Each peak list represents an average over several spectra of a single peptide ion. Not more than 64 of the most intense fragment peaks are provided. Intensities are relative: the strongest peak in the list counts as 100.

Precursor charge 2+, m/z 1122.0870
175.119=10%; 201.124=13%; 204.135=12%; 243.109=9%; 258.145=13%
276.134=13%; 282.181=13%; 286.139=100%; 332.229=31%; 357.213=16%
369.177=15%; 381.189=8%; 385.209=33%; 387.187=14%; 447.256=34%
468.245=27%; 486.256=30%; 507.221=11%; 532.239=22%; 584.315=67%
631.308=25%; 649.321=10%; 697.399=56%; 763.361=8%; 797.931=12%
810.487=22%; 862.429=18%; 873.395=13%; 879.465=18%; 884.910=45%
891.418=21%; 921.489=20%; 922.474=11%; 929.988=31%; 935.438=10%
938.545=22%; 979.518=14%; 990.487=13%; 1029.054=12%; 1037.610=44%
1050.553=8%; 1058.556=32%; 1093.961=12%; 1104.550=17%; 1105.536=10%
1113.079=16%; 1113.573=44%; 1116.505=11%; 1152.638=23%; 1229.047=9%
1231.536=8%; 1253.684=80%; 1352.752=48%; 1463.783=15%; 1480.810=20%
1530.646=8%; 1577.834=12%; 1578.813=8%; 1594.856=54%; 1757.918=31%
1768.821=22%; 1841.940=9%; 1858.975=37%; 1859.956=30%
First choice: ADVVTYNQVTDVQILHDKGK
Est. probability: 99%
Elemental formula: C98H159N27O33
Theoretical neutral mass: 2242.1594 Da
Bonds covered: 17 of 19
Protein: Thiosulfate-binding protein (cysP, P16700)
Species: Escherichia coli
Order taken from the database: A1-D2, G19-K20
Ions assigned:
m/z 201.124: int VT
m/z 204.135: y2
m/z 243.109: int NQ
m/z 258.145: a3
m/z 286.139: b3
m/z 332.229: y3
m/z 357.213: a4
m/z 381.189: int HDK
m/z 385.209: b4
m/z 447.256: y4
m/z 468.245: b5-H2O
m/z 486.256: b5
m/z 507.221: int TYNQ
m/z 584.315: y5
m/z 631.308: b6-H2O
m/z 649.321: b6
m/z 697.399: y6
m/z 763.361: b7
m/z 797.931: y14^2
m/z 810.487: y7
m/z 879.465: y15^2
m/z 891.418: b8
m/z 929.988: y16^2
m/z 938.545: y8
m/z 979.518: y17^2
m/z 990.487: b9
m/z 1029.054: y18^2
m/z 1037.610: y9
m/z 1113.079: prec-H2O^2
m/z 1113.573: prec-NH3^2
m/z 1152.638: y10
m/z 1253.684: y11
m/z 1352.752: y12
m/z 1463.783: y13-NH3
m/z 1480.810: y13
m/z 1577.834: y14-NH3
m/z 1578.813: y14-NH3 13C
m/z 1594.856: y14
m/z 1757.918: y15
m/z 1841.940: y16-NH3
m/z 1858.975: y16
m/z 1859.956: y16 13C

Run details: Species sampled: Escherichia coli. Fragmentation = HCD.